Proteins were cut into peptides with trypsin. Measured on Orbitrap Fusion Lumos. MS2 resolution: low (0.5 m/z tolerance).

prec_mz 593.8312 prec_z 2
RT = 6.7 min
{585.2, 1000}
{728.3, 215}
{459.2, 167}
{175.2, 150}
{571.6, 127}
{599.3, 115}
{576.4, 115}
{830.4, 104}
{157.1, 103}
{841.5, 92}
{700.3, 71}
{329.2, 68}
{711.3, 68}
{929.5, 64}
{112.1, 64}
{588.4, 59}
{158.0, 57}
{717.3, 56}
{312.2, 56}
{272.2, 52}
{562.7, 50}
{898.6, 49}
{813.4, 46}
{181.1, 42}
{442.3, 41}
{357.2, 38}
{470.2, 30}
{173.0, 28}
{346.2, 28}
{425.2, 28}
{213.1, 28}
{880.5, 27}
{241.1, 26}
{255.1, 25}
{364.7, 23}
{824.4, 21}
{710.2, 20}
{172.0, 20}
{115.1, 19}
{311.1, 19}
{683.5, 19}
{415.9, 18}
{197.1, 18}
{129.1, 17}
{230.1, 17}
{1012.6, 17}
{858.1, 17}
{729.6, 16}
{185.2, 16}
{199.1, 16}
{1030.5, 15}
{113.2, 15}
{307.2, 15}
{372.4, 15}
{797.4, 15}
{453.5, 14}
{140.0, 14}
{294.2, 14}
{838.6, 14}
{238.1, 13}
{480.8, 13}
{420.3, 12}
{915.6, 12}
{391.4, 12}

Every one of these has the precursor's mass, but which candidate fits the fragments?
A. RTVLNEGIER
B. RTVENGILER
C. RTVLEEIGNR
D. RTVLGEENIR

(C)
b and y ion matches: 10 for A, 10 for B, 18 for C and 9 for D.

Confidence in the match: 99%
Marked peaks:
prec-18^2+ 585.2
b6 728.3
y4 459.2
y1 175.2
b5 599.3
y7 830.4
y1-18 157.1
b7 841.5
y6-17 700.3
y8 929.5
y5 588.4
y6 717.3
y2-17 272.2
b8 898.6
b3 357.2
b4 470.2
y3 346.2
b8-18 880.5
b2-17 241.1
b6^2+ 364.7
b7-17 824.4